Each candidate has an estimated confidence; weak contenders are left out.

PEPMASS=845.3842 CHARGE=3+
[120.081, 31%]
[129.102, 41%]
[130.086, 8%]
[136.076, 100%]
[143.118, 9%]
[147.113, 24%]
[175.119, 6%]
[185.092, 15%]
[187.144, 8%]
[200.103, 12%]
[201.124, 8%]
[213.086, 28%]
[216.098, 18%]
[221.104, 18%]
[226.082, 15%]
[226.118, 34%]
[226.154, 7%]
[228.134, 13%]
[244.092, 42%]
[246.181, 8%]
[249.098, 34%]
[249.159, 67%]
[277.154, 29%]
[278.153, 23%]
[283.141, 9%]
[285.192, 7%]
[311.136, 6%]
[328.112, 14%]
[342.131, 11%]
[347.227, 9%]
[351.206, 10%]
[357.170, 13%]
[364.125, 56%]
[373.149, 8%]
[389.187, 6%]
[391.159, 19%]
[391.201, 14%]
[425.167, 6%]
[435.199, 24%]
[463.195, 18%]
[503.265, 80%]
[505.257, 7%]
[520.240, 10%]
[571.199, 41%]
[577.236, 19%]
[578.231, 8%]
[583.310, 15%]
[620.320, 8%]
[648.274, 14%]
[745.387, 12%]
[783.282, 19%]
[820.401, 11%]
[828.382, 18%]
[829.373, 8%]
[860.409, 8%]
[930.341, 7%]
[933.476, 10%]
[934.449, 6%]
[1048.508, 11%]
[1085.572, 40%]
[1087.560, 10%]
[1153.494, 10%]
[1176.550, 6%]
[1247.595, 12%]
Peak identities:
147.113	y1
278.153	y2
503.265	y4
745.387	y6
860.409	y7
1085.572	y9
828.382	y14^2+
277.154	b2
391.201	b3
520.240	b4
129.102	y1-18
130.086	y1-17
389.187	y3-17
249.159	a2
328.112	internal-DPD
342.131	internal-PDE
373.149	internal-NEF-18
391.159	internal-NEF
425.167	internal-PDPD
571.199	internal-PDEND
583.310	internal-PKDLE
120.081	imm(F)
136.076	imm(Y)
Match: YLNEFPDPDENDPKDLEPQMK
P(correct): 99%
Chemical formula: C111H164N26O40S | Monoisotopic mass: 2533.1319 Da | Precursor mass error: -0.4 ppm | Bonds covered: 10 of 20 | Precursor neutral mass: 2533.131 Da | Order not fixed by the main ion series: Y1-L2, F5-D7, P8-D12, P13-K14, L16-E17, P18-Q19

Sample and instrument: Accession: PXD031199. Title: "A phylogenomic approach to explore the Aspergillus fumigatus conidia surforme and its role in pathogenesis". Recorded for this sample: material: conidial surface peptides (trypsin shaving); medium: potato dextrose agar. The protease here was trypsin. The spectra were recorded on Q Exactive HF.